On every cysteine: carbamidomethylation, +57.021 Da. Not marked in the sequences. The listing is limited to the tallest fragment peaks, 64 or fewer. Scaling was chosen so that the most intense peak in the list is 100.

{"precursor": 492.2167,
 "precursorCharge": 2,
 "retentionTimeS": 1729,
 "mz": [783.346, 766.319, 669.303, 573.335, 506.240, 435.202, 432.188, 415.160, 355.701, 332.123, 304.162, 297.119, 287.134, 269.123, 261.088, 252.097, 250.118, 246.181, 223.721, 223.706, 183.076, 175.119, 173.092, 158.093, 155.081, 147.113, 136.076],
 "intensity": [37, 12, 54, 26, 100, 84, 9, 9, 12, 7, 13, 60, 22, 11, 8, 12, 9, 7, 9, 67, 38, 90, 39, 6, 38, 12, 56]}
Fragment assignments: 175.12: y1 +R, 304.16: y2 +E, 435.20: y3 +M, 506.24: y4 +A, 669.30: y5 +Y, 783.35: y6 +N, 158.09: y1-NH3, 766.32: y6-NH3, 183.08: b2-H2O, 297.12: b3-H2O, 173.09: a2, 287.13: a3, 261.09: int(ME), 136.08: immonium Y
Leading candidate: EANYAMER (0.99)
Formula: C40H62N12O15S
Monoisotopic mass: 982.4178 Da
Explained intensity: 73%
Bond coverage: 6 of 7
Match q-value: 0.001
Source protein: Selenoprotein O (KK1_008240, A0A151U8D8)
Species: Cajanus cajan
Order taken from the database: E1-A2

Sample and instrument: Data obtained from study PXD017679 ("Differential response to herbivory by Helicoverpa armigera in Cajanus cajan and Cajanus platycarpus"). Material from Cajanus cajan was analysed. Experimental condition: material: leaf. Proteins were cut into peptides with trypsin. Acquisition was done on Q Exactive HF.